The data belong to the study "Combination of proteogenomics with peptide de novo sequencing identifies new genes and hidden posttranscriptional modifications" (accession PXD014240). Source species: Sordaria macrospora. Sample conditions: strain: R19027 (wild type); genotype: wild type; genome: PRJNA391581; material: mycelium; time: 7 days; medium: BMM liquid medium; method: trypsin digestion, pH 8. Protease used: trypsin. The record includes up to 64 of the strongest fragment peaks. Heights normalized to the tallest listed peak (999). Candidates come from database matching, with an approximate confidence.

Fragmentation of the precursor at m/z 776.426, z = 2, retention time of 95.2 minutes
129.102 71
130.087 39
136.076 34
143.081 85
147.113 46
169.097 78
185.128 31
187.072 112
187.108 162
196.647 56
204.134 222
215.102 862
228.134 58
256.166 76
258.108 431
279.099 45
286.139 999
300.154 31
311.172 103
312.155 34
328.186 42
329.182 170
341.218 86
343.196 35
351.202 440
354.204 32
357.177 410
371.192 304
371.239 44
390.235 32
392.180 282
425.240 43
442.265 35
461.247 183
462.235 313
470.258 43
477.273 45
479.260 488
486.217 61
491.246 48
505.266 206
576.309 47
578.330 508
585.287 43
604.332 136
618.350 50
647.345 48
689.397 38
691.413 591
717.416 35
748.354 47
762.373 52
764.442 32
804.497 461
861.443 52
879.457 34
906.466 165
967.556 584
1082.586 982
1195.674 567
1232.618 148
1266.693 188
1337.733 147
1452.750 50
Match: VDAALDYLLVQFGK
ID confidence: secure, 99%
Chemical formula: C73H114N16O21 | Share of listed intensity explained: 86% | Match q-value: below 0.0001 | Protein match: Transaldolase (SMACR_05032, A0A8S9A325) | Protein positions: 71-84 | Taxon: Sordaria macrospora | Neutral mass: 1550.837 Da
What each peak is:
m/z 147.113: y_1
m/z 204.134: y_2
m/z 351.202: y_3
m/z 479.260: y_4
m/z 578.330: y_5
m/z 691.413: y_6
m/z 804.497: y_7
m/z 967.556: y_8
m/z 1082.586: y_9
m/z 1195.674: y_10
m/z 1337.733: y_12
m/z 215.102: b_2
m/z 286.139: b_3
m/z 357.177: b_4
m/z 470.258: b_5
m/z 585.287: b_6
m/z 748.354: b_7
m/z 861.443: b_8
m/z 129.102: y_1-H2O
m/z 130.087: y_1-NH3
m/z 461.247: y_4-H2O
m/z 462.235: y_4-NH3
m/z 187.108: a_2
m/z 329.182: a_4
m/z 442.265: a_5
m/z 143.081: int AA
m/z 185.128: int AL
m/z 187.072: int DA
m/z 228.134: int VQ
m/z 256.166: int AAL
m/z 258.108: int DAA
m/z 279.099: int DY
m/z 300.154: int ALD
m/z 341.218: int LVQ
m/z 371.192: int DAAL
m/z 390.235: int YLL
m/z 392.180: int LDY
m/z 505.266: int LDYL
m/z 136.076: Y immonium